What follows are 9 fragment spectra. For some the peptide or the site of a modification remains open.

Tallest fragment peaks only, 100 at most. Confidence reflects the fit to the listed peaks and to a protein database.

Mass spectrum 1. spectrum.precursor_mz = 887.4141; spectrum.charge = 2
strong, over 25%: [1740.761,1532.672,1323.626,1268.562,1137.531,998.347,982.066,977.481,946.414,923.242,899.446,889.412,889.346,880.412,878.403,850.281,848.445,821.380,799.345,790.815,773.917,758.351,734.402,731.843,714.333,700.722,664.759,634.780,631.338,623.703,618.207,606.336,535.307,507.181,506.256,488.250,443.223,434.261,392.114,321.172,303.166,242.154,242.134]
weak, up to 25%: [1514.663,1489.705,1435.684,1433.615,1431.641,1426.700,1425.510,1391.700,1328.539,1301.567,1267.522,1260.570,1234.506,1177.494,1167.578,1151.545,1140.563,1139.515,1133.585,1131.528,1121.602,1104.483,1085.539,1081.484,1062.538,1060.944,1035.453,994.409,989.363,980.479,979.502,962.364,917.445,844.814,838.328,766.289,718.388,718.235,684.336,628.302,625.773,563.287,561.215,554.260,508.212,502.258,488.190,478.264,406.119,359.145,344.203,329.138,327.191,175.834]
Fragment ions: -
Top hit: unidentified
Measured neutral mass: 1772.814 Da

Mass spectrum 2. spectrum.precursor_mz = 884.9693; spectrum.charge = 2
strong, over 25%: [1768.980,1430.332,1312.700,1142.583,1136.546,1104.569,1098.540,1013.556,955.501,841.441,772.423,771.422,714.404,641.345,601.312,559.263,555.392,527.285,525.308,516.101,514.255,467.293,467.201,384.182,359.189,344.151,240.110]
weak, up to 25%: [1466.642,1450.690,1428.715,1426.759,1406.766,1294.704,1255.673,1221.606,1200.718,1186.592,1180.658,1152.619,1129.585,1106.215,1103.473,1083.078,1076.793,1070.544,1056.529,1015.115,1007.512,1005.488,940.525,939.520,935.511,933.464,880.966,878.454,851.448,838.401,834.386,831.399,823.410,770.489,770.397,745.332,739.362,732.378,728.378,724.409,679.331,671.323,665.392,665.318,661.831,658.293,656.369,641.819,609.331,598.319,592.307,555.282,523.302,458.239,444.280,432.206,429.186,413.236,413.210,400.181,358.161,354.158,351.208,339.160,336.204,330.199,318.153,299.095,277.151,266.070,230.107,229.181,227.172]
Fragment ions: -
Top hit: unidentified
Measured neutral mass: 1767.924 Da

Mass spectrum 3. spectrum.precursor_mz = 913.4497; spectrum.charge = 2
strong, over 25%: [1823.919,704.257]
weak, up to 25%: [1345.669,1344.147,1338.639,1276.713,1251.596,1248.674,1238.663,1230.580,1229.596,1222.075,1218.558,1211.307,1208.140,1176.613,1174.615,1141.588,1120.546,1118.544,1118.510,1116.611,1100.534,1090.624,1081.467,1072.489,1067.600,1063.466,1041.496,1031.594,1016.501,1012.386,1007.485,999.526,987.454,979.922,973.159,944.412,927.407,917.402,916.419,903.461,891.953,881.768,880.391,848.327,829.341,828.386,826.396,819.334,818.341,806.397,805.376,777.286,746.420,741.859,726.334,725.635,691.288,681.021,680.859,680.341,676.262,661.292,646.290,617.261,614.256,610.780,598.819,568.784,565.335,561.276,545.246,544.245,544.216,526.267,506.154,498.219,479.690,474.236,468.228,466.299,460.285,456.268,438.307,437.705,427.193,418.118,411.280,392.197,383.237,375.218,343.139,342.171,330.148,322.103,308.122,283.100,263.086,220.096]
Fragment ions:
* 805.376 = y7
* 392.197 = b3
* 726.334 = b13(2+)
* 474.236 = b8-NH3(2+)
Top hit: FPFQSTKQGPM[+15.9949]GEEVK (40%)
Measured neutral mass: 1824.885 Da

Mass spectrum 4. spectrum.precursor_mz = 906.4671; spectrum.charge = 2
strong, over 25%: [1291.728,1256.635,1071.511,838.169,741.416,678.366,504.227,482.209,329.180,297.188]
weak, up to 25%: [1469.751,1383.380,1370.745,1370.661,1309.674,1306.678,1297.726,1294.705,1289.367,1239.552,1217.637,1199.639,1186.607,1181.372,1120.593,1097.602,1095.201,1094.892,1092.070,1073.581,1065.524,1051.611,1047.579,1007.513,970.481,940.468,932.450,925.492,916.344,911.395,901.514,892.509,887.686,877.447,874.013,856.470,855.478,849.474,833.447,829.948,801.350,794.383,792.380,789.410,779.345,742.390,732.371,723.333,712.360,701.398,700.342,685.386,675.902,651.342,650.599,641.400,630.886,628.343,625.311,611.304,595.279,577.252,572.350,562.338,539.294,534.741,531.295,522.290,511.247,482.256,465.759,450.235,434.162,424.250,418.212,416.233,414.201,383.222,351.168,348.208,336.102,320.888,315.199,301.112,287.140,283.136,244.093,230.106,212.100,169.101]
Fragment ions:
* 351.168 = y3
* 482.209 = y4
* 1071.511 = y9
* 1370.661 = y12
* 1469.751 = y13
* 741.416 = b8
* 1217.637 = b12
* 418.212 = y4-CH4SO
* 531.295 = y5-CH4SO
* 678.366 = y6-CH4SO
* 1007.513 = y9-CH4SO
* 212.100 = b3-H2O
* 424.250 = b5-H2O
* 1199.639 = b12-H2O
Top hit: GATIVDALDTLFIMGM[+15.9949]K (90%)
Modified residues: oxidation on M16
Explained intensity: 22%
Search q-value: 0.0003
Measured neutral mass: 1810.920 Da
Residues the ladder does not order: G1-I4, D6-L8, D9-F12, G15-K17

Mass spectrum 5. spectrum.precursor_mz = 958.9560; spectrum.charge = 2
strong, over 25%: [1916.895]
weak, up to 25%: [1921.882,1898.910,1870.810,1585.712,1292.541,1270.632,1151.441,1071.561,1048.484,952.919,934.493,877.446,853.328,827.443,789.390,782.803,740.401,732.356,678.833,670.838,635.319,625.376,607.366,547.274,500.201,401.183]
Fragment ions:
* 625.376 = y5
* 740.401 = y6
* 934.493 = y8
* 1071.561 = y9
* 635.319 = y11(2+)
* 678.833 = y12(2+)
* 1292.541 = b12
* 607.366 = y5-H2O
* 1916.895 = parent
Top hit: MSINDSPTHGHDIHVTR (90%)
Modified residues: none
Explained intensity: 80%
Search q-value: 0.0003
Source protein: Spermatogenesis-associated protein 19, mitochondrial (Spata19, Q9DAQ9)
Measured neutral mass: 1915.897 Da
Residues the ladder does not order: M1-D5, P7-T8, G10-H11, I13-R17

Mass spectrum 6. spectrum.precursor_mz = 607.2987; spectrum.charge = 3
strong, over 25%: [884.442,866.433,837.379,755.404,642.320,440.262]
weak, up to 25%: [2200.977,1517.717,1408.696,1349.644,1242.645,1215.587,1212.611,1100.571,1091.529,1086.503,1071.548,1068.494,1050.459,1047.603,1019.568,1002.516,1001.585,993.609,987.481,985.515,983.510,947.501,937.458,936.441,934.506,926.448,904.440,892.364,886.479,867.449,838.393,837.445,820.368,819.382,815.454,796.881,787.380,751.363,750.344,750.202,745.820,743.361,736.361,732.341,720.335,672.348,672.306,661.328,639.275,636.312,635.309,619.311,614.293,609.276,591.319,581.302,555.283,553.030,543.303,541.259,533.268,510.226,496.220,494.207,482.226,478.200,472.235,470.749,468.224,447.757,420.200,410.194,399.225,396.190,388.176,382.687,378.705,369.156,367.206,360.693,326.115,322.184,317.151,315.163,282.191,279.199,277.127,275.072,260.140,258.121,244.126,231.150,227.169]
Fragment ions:
* 440.262 = y4
* 555.283 = y5
* 642.320 = y6
* 755.404 = y7
* 884.442 = y8
* 983.510 = y9
* 732.341 = y13(2+)
* 472.235 = b4
* 619.311 = b5
* 750.344 = b6
* 837.379 = b7
* 936.441 = b8
* 866.433 = y8-H2O
* 787.380 = y14-H2O(2+)
* 819.382 = b7-H2O
* 820.368 = b7-NH3
* 410.194 = b7-H2O(2+)
* 244.126 = int KD
Top hit: DLKDFMSVELSDGHVK (99%)
Modified residues: none
Explained intensity: 44%
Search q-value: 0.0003
Source protein: Laminin subunit alpha-2 (Lama2, Q60675)
Measured neutral mass: 1818.874 Da
Residues the ladder does not order: D1-K3, G13-K16

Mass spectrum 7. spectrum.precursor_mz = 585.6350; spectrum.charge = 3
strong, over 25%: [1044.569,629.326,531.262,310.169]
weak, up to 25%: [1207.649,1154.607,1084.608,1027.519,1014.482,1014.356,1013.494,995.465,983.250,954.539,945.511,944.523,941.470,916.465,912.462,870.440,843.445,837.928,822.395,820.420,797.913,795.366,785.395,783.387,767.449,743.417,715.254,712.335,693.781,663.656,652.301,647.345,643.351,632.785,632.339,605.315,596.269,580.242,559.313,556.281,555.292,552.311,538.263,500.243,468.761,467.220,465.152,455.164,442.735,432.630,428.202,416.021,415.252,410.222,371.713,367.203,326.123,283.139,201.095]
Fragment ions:
* 367.203 = y3
* 629.326 = y5
* 371.713 = y6(2+)
* 843.445 = y7
* 944.523 = y8
* 712.335 = b7
* 912.462 = b9
* 1013.494 = b10
* 1154.607 = y10-H2O
* 283.139 = b6-H2O(2+)
* 995.465 = b10-H2O
* 1207.649 = b12-H2O
Top hit: GSSTLHEVTTIVYGYK (90%)
Modified residues: none
Explained intensity: 26%
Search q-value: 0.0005
Measured neutral mass: 1753.883 Da
Residues the ladder does not order: G1-E7, V12-Y13, G14-K16

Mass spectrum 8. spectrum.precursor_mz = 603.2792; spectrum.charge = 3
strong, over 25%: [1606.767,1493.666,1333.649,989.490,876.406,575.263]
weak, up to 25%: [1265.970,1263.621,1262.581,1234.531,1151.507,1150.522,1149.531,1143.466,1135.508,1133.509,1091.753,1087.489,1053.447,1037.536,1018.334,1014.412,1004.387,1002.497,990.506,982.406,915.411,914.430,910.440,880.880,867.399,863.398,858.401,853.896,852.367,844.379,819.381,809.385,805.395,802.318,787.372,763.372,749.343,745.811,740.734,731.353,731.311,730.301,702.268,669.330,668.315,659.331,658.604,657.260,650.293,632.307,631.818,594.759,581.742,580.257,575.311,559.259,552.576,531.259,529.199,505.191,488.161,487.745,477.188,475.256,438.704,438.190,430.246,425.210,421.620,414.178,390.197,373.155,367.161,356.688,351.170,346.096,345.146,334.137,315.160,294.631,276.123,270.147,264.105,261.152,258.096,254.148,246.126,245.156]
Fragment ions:
* 261.152 = y2
* 390.197 = y3
* 575.311 = y5
* 819.381 = y7
* 876.406 = y8
* 438.704 = y8(2+)
* 989.490 = y9
* 1149.531 = y10
* 575.263 = y10(2+)
* 1262.581 = y11
* 631.818 = y11(2+)
* 1333.649 = y12
* 1493.666 = y13
* 1606.767 = y14
* 315.160 = b3
* 659.331 = b6
* 858.401 = y8-H2O
* 529.199 = b5-NH3
* 802.318 = b7-NH3
* 914.430 = b8-H2O
* 915.411 = b8-NH3
* 505.191 = int C[+57.0215]ALC[+57.0215]
Top hit: SNLC[+57.0215]ALC[+57.0215]IGDEKGENK (99%)
Modified residues: carbamidomethylation on C4 and carbamidomethylation on C7
Explained intensity: 49%
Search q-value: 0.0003
Source protein: Lactotransferrin (Ltf, P08071)
Measured neutral mass: 1806.816 Da
Residues the ladder does not order: S1-N2, D10-E11, K12-G13, N15-K16

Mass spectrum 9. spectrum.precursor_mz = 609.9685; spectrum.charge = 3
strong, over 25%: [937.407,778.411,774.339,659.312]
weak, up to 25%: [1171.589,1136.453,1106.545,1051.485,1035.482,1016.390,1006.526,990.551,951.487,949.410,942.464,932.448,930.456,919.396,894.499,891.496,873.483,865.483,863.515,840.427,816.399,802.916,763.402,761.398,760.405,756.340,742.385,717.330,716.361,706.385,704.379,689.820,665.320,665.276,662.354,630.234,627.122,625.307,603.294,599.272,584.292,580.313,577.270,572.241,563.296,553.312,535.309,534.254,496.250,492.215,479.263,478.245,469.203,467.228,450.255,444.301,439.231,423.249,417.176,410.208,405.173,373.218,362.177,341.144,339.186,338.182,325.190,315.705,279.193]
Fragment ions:
* 338.182 = y2
* 496.250 = y4
* 659.312 = y5
* 774.339 = y6
* 937.407 = y7
* 469.203 = y7(2+)
* 467.228 = b4
* 580.313 = b5
* 339.186 = b6(2+)
* 778.411 = b7
* 891.496 = b8
* 478.245 = y4-H2O
* 756.340 = y6-H2O
* 919.396 = y7-H2O
* 760.405 = b7-H2O
* 873.483 = b8-H2O
* 439.231 = a4
Top hit: ELSHLPTLYDYSAYR (99%)
Modified residues: none
Explained intensity: 58%
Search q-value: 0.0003
Source protein: Complement component C7 (C7, D3YXF5)
Measured neutral mass: 1826.884 Da
Residues the ladder does not order: E1-H4, S12-A13, Y14-R15

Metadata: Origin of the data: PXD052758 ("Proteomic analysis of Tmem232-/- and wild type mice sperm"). The sample comes from Mus musculus. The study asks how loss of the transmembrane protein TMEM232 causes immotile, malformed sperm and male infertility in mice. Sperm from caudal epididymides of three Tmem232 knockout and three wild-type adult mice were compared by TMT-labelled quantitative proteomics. Digest: trypsin. Mass spectrometer used: timsTOF Pro. Multiply charged fragments may be listed at their singly charged m/z, since the data were charge-deconvoluted.